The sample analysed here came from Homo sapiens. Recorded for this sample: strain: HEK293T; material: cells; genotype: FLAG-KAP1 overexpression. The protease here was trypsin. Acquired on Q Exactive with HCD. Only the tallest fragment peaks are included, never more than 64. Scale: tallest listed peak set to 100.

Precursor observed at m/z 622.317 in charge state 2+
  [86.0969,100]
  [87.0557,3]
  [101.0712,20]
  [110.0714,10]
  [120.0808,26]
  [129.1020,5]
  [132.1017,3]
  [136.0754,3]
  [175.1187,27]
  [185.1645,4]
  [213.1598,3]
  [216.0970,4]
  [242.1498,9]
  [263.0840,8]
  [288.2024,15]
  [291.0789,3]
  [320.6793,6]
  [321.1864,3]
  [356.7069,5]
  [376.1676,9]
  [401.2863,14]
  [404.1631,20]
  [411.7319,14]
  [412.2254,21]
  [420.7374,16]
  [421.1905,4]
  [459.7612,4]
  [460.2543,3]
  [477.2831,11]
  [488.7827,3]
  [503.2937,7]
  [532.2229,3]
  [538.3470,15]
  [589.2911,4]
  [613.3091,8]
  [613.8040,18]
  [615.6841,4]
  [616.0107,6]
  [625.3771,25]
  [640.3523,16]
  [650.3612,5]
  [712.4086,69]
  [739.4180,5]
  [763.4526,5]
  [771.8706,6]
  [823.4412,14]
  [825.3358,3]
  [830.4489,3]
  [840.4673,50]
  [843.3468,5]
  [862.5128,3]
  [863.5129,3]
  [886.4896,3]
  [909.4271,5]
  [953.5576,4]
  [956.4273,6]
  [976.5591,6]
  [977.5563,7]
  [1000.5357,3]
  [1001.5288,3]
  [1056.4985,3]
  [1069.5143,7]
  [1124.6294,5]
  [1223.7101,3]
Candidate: C(+39.99)FIQSSHLIR (75%)
Measured neutral mass: 1242.619 Da
Peak labels:
  [86.0969,100] [immonium L/I]
  [87.0557,3] [?]
  [101.0712,20] [immonium Q]
  [110.0714,10] [immonium H]
  [120.0808,26] [immonium F]
  [129.1020,5] [?]
  [132.1017,3] [?]
  [136.0754,3] [?]
  [175.1187,27] [y1]
  [185.1645,4] [?]
  [213.1598,3] [?]
  [216.0970,4] [QS internal]
  [242.1498,9] [IQ internal]
  [263.0840,8] [a2]
  [288.2024,15] [y2]
  [291.0789,3] [b2]
  [320.6793,6] [?]
  [321.1864,3] [?]
  [356.7069,5] [y6(2+)]
  [376.1676,9] [a3]
  [401.2863,14] [y3]
  [404.1631,20] [b3]
  [411.7319,14] [y7-18(2+)]
  [412.2254,21] [y7-17(2+)]
  [420.7374,16] [y7(2+)]
  [421.1905,4] [?]
  [459.7612,4] [?]
  [460.2543,3] [?]
  [477.2831,11] [y8(2+)]
  [488.7827,3] [?]
  [503.2937,7] [?]
  [532.2229,3] [b4]
  [538.3470,15] [y4]
  [589.2911,4] [?]
  [613.3091,8] [precursor-18(2+)]
  [613.8040,18] [precursor-17(2+)]
  [615.6841,4] [?]
  [616.0107,6] [?]
  [625.3771,25] [y5]
  [640.3523,16] [?]
  [650.3612,5] [?]
  [712.4086,69] [y6]
  [739.4180,5] [?]
  [763.4526,5] [?]
  [771.8706,6] [?]
  [823.4412,14] [y7-17]
  [825.3358,3] [b7-18]
  [830.4489,3] [?]
  [840.4673,50] [y7]
  [843.3468,5] [b7]
  [862.5128,3] [?]
  [863.5129,3] [?]
  [886.4896,3] [?]
  [909.4271,5] [?]
  [953.5576,4] [y8]
  [956.4273,6] [b8]
  [976.5591,6] [?]
  [977.5563,7] [?]
  [1000.5357,3] [?]
  [1001.5288,3] [?]
  [1056.4985,3] [?]
  [1069.5143,7] [b9]
  [1124.6294,5] [?]
  [1223.7101,3] [?]